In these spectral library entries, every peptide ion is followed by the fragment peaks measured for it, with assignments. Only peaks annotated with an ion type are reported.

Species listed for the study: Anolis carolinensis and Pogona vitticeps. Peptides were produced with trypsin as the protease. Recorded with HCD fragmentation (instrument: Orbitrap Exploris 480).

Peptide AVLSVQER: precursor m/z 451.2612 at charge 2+
BEGIN PEAKS
731.407=100 [y(6)]
143.119=81 [a(2)]
618.323=79 [y(5)]
171.114=41 [b(2)]
531.290=21 [y(4)]
175.120=13 [y(1)]
432.222=11 [y(3)]
201.124=6 [LS internal]
713.396=5 [y(6)-H2O]
173.130=5 [LS-CO internal]
415.197=4 [y(3)-NH3]
284.199=3 [b(3)]
304.164=3 [y(2)]
185.165=3 [VL-CO internal]
366.208=3 [y(6)²⁺]
414.207=2 [y(3)-H2O]
158.093=2 [y(1)-NH3]
601.299=2 [y(5)-NH3]
228.136=2 [VQ internal]
600.308=2 [y(5)-H2O]
353.219=2 [b(4)-H2O]
830.470=2 [y(7)]
213.160=1 [VL internal]
159.112=1 [SV-CO internal]
266.149=1 [y(4)²⁺]
183.114=1 [LS-H2O internal]
287.135=1 [y(2)-NH3]
112.087=1 [imm(R-NH3)]
187.108=1 [SV internal]
END PEAKS
Match probability: 99%

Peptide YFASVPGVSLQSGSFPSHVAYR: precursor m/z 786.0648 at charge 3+
BEGIN PEAKS
894.959=100 [y(17)²⁺]
283.145=41 [a(2)]
136.076=40 [imm(Y)]
829.433=36 [y(7)]
1207.590=35 [y(11)]
311.140=32 [b(2)]
1335.651=24 [y(12)]
451.197=21 [b(4)-H2O]
1120.560=21 [y(10)]
120.081=16 [imm(F)]
886.444=12 [y(17)-NH3²⁺]
382.176=11 [b(3)]
976.506=11 [y(8)]
1535.757=11 [y(14)]
155.082=11 [PG internal]
254.151=10 [VPG internal]
1063.535=10 [y(9)]
582.329=9 [PGVSLQ internal]
768.389=9 [y(14)²⁺]
409.223=8 [y(3)]
175.120=8 [y(1)]
341.182=8 [SVPG internal]
885.959=7 [y(17)-H2O²⁺]
550.268=7 [b(5)-H2O]
1448.729=6 [y(13)]
332.162=6 [SFP internal]
454.268=6 [PGVSL internal]
508.291=5 [y(4)]
1318.612=5 [y(12)-NH3]
469.213=5 [b(4)]
645.349=4 [y(5)]
338.186=4 [y(2)]
127.087=4 [PG-CO internal]
732.382=4 [y(6)]
110.072=3 [imm(H)]
244.131=3 [GVS internal]
1518.735=3 [y(14)-NH3]
END PEAKS
Match probability: 99%

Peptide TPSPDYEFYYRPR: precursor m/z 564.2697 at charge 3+
BEGIN PEAKS
703.332=100 [y(10)²⁺]
746.849=75 [y(11)²⁺]
597.292=56 [y(8)²⁺]
654.807=31 [y(9)²⁺]
469.224=29 [y(10)³⁺]
199.109=22 [b(2)]
171.113=21 [a(2)]
157.097=17 [PS-CO internal]
185.093=17 [PS internal]
795.379=15 [y(12)²⁺]
175.119=12 [y(1)]
451.243=10 [y(6)²⁺]
136.076=10 [imm(Y)]
120.081=9 [imm(F)]
213.088=8 [PD internal]
884.446=6 [y(6)-NH3]
286.140=6 [b(3)]
695.323=6 [y(10)-NH3²⁺ isotope]
515.762=5 [y(7)²⁺]
272.173=5 [y(2)]
268.130=5 [b(3)-H2O]
694.817=4 [y(10)-NH3²⁺]
530.588=4 [y(12)³⁺]
737.373=4 [y(5)-NH3]
901.475=4 [y(6)]
END PEAKS
Match probability: 99%